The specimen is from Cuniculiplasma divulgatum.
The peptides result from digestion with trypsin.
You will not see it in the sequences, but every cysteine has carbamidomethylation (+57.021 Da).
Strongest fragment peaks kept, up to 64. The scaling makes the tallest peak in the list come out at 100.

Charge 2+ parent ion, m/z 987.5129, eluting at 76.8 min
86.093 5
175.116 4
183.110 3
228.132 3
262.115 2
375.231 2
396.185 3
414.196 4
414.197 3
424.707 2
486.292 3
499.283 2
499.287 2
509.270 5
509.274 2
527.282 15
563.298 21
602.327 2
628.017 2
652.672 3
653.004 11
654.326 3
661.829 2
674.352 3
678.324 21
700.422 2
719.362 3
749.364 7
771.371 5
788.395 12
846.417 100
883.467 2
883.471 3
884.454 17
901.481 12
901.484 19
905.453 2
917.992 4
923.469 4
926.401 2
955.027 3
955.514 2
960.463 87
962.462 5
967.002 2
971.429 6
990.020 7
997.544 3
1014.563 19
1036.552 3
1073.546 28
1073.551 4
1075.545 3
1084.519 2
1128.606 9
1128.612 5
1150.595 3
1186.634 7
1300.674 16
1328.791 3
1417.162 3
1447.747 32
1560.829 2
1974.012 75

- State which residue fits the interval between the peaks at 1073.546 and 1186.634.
  Peak-to-peak difference 113.088; matches leucine or isoleucine (L/I), residue mass 113.084.

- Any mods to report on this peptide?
  No, nothing to report.

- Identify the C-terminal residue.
  Residue: arginine (R).

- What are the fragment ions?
  * 175.116 = y1
* 375.231 = y3
* 563.298 = y5
* 678.324 = y6
* 749.364 = y7
* 846.417 = y8
* 960.463 = y9
* 1073.546 = y10
* 1186.634 = y11
* 1300.674 = y12
* 1447.747 = y13
* 1560.829 = y14
* 414.197 = b4
* 527.282 = b5
* 674.352 = b6
* 788.395 = b7
* 901.481 = b8
* 1014.563 = b9
* 1128.606 = b10
* 396.185 = b4-H2O
* 509.270 = b5-H2O
* 771.371 = b7-NH3
* 883.467 = b8-H2O
* 884.454 = b8-NH3
* 997.544 = b9-NH3
* 499.287 = a5
* 1974.012 = prec

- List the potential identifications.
  EVANIFNIINPADGMTVR
Estimated confidence: 99%